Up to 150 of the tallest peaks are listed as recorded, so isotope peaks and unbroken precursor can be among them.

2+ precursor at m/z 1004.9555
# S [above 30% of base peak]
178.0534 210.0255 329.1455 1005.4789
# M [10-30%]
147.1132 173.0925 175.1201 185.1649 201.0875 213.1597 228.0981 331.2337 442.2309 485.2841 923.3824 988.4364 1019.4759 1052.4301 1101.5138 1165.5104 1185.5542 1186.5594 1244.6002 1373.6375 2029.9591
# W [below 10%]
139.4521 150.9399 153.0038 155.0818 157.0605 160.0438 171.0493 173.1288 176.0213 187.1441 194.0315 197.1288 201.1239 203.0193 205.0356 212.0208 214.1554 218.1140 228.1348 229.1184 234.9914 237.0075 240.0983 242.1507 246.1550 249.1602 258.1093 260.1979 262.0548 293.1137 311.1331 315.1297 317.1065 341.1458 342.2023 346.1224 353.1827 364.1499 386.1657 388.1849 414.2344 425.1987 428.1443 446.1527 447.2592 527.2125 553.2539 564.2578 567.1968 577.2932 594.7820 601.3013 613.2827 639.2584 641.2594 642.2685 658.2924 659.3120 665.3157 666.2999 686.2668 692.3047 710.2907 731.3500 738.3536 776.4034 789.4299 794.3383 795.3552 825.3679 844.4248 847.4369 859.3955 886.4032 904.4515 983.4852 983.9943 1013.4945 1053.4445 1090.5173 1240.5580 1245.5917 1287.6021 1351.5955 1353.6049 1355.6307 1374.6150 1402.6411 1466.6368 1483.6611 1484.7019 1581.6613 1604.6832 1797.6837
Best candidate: IVESNDWLEEETGNM[Oxidation]AR
Confidence: 0.90
Not ruled out: none found
Matched intensity: 21%
Backbone bonds with an ion: 12 of 16
Source protein: Phospholipid-transporting ATPase NEO1 (NEO1, P40527)
Residues: 673-689
Organism: Saccharomyces cerevisiae
Order taken from the database: I1-V2, S4-N5, G13-M15
Explained peaks:
| m/z | ion |
|---|---|
| 175.1201 | y1 |
| 246.1550 | y2 |
| 564.2578 | y5 |
| 665.3157 | y6 |
| 794.3383 | y7 |
| 923.3824 | y8 |
| 1052.4301 | y9 |
| 1165.5104 | y10 |
| 1351.5955 | y11 |
| 1466.6368 | y12 |
| 213.1597 | b2 |
| 342.2023 | b3 |
| 658.2924 | b6 |
| 601.3013 | y6-CH4SO |
| 859.3955 | y8-CH4SO |
| 988.4364 | y9-CH4SO |
| 1101.5138 | y10-CH4SO |
| 1287.6021 | y11-CH4SO |
| 185.1649 | a2 |

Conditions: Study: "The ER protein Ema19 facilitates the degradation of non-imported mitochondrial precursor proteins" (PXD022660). Species in the dataset: Chlamydomonas reinhardtii and Saccharomyces cerevisiae. The sample: material: cell lysate; medium: full medium with 2% glucose; extract: GFP-Trap co-immunoprecipitation, on-bead tryptic digest. Proteins were proteolysed with trypsin. Note that the instrument was Q Exactive HF. These are deconvoluted peaks, so an ion of higher charge, the precursor included, can appear at its 1+ m/z.